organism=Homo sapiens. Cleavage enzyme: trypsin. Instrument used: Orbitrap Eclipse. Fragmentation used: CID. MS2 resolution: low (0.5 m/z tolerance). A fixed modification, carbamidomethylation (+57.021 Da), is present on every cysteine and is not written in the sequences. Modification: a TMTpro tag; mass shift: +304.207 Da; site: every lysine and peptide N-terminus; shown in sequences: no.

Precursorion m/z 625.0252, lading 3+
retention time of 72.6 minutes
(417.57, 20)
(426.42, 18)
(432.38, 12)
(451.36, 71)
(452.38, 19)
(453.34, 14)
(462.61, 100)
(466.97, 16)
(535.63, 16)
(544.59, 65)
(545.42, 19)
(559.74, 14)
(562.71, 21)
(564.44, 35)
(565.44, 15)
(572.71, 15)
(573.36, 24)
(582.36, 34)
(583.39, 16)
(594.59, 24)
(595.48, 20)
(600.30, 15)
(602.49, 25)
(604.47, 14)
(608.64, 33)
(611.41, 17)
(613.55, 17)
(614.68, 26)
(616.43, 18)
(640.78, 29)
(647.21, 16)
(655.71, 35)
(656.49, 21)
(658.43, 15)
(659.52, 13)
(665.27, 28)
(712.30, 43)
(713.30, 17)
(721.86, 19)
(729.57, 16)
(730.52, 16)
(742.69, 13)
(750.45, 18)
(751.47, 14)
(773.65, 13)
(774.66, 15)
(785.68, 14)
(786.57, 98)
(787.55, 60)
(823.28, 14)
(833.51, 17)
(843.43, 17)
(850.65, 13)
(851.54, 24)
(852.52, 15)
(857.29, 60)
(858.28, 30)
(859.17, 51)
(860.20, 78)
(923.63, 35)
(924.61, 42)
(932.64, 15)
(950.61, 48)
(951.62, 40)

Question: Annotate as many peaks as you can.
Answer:
| m/z | ion |
|---|---|
| 432.38 | y4 |
| 545.42 | y5 +L |
| 658.43 | y6 +L |
| 729.57 | y7 +A |
| 786.57 | y8 +G |
| 923.63 | y9 +H |
| 462.61 | y9²⁺ |
| 582.36 | b2 +NY |
| 750.45 | b4 +PA |
| 851.54 | b5 +T |
| 950.61 | b6 +V |
| 544.59 | b7²⁺ +H |
| 608.64 | b9²⁺ +GA |
| 833.51 | b5-H2O |
| 583.39 | b2 isotope |
| 787.55 | y8 isotope |
| 852.52 | b5 isotope |

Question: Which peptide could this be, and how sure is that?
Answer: NYPATVHGALLSGLR (secure)

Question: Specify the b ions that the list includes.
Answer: b2, b4, b5, b6, b7 and b9.